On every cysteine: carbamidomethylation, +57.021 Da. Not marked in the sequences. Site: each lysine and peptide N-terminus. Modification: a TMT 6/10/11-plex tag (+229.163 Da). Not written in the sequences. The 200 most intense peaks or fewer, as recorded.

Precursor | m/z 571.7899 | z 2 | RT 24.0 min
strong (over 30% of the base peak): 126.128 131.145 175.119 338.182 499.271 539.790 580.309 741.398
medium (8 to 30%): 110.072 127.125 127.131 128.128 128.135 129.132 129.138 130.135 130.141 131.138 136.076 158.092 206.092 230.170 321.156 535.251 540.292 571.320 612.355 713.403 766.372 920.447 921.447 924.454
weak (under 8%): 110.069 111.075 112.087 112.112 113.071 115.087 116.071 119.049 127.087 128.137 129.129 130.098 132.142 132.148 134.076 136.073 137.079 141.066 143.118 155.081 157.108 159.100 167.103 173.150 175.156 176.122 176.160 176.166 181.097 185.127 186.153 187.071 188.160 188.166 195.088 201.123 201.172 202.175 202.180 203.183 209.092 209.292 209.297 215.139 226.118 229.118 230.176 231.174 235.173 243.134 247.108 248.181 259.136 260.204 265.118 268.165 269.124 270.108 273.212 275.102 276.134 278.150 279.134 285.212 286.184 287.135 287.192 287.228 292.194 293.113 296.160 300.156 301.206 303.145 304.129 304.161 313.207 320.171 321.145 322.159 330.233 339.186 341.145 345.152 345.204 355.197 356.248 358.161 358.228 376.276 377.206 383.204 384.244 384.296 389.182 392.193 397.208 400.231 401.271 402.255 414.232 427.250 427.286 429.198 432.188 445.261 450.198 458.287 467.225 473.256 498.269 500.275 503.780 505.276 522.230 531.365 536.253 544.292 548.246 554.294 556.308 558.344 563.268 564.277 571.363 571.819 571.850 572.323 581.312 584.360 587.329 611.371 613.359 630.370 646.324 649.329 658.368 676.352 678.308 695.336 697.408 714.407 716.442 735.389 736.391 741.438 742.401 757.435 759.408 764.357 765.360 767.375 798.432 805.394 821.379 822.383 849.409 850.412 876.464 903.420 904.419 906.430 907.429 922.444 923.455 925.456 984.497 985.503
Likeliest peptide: M(ox)ADIEYR, 0.99
PTMs: oxidation on M1 | Precursor error: +1.0 ppm | Matched intensity: 69% | Bonds covered: 6 of 6 | Source protein: Replication factor C subunit 5 (RFC5, P40937) | Measured neutral mass: 1141.565 Da
Annotation: y1 175.12; y2 338.18; y3 467.23; y4 580.31; y5 695.34; y6 766.37; b1 377.21; b3 563.27; b4 676.35; b5 805.39; y1-H2O 157.11; y1-NH3 158.09; y2-H2O 320.17; y2-NH3 321.16; y3-NH3 450.20; y5-NH3 678.31; b2-CH4SO 384.24; b3-CH4SO 499.27; b4-CH4SO 612.36; b5-CH4SO 741.40; parent-CH4SO++ 539.79; int ADI 300.16; int DIE 358.16; int ADIE 429.20; immonium R-NH3 112.09; immonium Y 136.08; cleaved tag 230.17; reporter 126.13; reporter 127.13; reporter 127.13; reporter 128.13; reporter 128.14; reporter 128.14; reporter 129.13; reporter 129.13; reporter 129.14; reporter 130.14; reporter 130.14; reporter 131.14; reporter 131.15; reporter isotope 132.14; reporter isotope 132.15; immonium Y isotope 137.08; y1 isotope 176.12; cleaved tag isotope 231.17; y2-NH3 isotope 322.16; y2 isotope 339.19; b3-CH4SO isotope 500.28; parent-CH4SO++ isotope 540.29; y4 isotope 581.31; b4-CH4SO isotope 613.36; b5-CH4SO isotope 742.40; y6 isotope 767.38

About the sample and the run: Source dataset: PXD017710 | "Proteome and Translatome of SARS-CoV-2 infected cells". The specimen is from Homo sapiens. Sample conditions: run type: fraction series; material: cells; fraction: 2. The digestion used trypsin. Setup: Q Exactive HF, HCD.